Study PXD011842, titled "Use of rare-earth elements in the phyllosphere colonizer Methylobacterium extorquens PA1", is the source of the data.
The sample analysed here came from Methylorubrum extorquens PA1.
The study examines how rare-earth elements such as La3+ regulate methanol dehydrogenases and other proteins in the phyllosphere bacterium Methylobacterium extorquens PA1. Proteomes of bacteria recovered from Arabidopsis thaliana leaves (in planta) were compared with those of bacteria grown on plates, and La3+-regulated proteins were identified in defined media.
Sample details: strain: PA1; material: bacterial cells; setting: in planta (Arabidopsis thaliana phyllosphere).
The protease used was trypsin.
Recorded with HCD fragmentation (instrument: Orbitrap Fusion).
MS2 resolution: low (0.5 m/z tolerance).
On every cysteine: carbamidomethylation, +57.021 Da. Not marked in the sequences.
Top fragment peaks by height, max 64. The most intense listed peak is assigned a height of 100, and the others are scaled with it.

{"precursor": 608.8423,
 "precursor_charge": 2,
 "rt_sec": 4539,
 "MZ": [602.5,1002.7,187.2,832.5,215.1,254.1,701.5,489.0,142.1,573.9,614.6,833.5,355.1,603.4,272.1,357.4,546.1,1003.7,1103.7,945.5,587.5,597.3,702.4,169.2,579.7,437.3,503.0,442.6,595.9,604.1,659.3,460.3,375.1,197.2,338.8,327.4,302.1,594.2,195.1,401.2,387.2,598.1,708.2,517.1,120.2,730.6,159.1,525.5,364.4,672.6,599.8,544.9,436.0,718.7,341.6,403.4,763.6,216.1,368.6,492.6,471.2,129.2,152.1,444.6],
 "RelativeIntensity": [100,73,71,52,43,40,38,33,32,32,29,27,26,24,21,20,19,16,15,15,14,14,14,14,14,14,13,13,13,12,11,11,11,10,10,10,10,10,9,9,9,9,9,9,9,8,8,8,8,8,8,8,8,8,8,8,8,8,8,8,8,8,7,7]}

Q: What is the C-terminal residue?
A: That is lysine (K).

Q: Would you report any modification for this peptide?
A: None.

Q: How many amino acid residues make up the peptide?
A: Length: 11 residues.

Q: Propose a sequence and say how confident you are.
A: LTGLMSPWALK - confident

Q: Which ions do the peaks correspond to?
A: {"517.1": "y4", "614.6": "y5", "701.5": "y6", "832.5": "y7", "945.5": "y8", "1002.7": "y9", "1103.7": "y10", "215.1": "b2", "272.1": "b3", "129.2": "y1-H2O", "197.2": "b2-H2O", "254.1": "b3-H2O", "187.2": "a2", "357.4": "a4", "599.8": "prec-H2O 2+", "159.1": "Imm-W", "702.4": "y6 M+1", "833.5": "y7 M+1", "1003.7": "y9 M+1"}

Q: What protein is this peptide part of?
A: PrkA family serine protein kinase (BK022_07615, A0A1S1P685), residues 178 to 188.

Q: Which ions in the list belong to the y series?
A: y4, y5, y6, y7, y8, y9 and y10.

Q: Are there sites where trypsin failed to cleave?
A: Zero.

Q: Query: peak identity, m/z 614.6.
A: The ion at m/z 614.6 is y5, corresponding to the last 5 residues (PWALK), charge 1+.